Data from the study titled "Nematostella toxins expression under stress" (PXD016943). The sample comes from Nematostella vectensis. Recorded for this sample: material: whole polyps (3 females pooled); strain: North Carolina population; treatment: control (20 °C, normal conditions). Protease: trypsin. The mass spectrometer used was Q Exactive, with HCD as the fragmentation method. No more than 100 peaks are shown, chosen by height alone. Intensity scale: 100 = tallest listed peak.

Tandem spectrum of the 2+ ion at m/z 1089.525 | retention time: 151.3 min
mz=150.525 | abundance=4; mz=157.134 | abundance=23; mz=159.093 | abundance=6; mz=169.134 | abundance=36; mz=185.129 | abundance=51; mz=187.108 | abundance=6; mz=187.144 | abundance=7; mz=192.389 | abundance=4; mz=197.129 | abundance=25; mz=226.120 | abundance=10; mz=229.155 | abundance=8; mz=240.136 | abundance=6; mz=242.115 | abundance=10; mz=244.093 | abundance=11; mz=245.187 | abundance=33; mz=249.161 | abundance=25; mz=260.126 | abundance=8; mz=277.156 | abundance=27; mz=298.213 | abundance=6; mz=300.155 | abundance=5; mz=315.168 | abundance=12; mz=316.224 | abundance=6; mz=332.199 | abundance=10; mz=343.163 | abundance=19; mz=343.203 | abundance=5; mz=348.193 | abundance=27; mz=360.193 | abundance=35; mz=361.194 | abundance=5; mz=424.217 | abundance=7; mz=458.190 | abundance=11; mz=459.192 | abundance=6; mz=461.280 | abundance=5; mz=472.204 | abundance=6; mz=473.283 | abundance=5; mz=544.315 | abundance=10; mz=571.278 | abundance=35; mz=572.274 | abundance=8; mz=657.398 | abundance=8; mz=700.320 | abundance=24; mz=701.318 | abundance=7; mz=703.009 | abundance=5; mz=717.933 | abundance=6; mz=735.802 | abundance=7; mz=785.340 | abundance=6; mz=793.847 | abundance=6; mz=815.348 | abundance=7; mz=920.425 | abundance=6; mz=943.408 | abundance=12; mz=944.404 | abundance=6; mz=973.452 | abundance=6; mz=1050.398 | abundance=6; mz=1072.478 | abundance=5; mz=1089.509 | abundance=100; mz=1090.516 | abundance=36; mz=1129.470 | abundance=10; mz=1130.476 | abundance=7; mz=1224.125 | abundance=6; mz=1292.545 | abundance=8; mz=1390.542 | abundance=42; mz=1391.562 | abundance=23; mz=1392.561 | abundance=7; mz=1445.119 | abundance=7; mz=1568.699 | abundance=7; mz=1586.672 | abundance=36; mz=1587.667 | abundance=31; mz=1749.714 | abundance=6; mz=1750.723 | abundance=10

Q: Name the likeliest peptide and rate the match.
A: GADVDLEDQGEC(cam)TPVYIALL
Estimated confidence: 0.99

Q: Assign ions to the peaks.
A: y(2) (245.187), y(3) (316.224), b(3) (244.093), b(4) (343.163), b(5) (458.190), b(6) (571.278), b(7) (700.320), b(8) (815.348), b(9) (943.408), b(11) (1129.470), b(13) (1390.542), b(15) (1586.672), b(16) (1749.714), y(3)-H2O (298.213), a(4) (315.168), int YIA (348.193), int PVY (360.193), int YIAL (461.280), int PVYIA (544.315), int PVYIAL (657.398), int PVY+i (361.194), b(5)+i (459.192), b(7)+i (701.318), b(9)+i (944.404), b(11)+i (1130.476), b(15)+i (1587.667), b(16)+i (1750.723)

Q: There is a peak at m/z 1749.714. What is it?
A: Assignment for m/z 1749.714: b(16), i.e. the first 16 residues (GADVDLEDQGECTPVY), charge 1+.

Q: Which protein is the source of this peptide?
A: Myotrophin (NEMVEDRAFT_v1g242297, A7S233), residues 57 to 76.